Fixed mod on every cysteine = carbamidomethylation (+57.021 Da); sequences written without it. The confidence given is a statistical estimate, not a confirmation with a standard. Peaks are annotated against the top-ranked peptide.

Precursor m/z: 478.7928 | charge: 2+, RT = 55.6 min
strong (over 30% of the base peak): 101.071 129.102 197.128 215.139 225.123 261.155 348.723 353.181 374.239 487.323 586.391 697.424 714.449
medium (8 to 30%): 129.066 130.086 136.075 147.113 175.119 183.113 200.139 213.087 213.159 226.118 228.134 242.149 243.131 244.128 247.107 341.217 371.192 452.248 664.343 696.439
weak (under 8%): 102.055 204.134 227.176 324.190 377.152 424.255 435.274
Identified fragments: y1 +K 147.113, y2 +N 261.155, y3 +L 374.239, y4 +L 487.323, y5 +V 586.391, y6 +Q 714.449, b2 +EI 243.131, b3 +Q 371.192, y1-H2O 129.102, y1-NH3 130.086, y2-NH3 244.128, y6-NH3 697.424, b2-H2O 225.123, b3-H2O 353.181, b4-H2O 452.248, a1 102.055, a2 215.139, int QV-CO 200.139, int VL 213.159, int LL 227.176, int QV 228.134, int IQ 242.149, int IQV 341.217, imm(Q) 101.071
Likeliest peptide: EIQVLLNK
Confidence in the match: very strong, 99%
PTMs: none
Precursor error: +0.9 ppm
Explained intensity: 73%
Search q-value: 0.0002
Residues whose order the peaks leave open: E1-I2

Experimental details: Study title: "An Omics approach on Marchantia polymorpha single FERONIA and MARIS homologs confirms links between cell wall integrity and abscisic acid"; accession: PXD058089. Derived from Marchantia polymorpha. Recorded for this sample: run type: fraction series; material: thallus with rhizoids; pooled conditions: Tak-1, Tak-2, Mpfer-1, Mpmri-1; extract: strong cation exchange fractionation; fraction: SCX fraction 5. Proteolysis: trypsin. The peptide ions were fragmented by HCD; the mass spectrometer was Q Exactive Plus.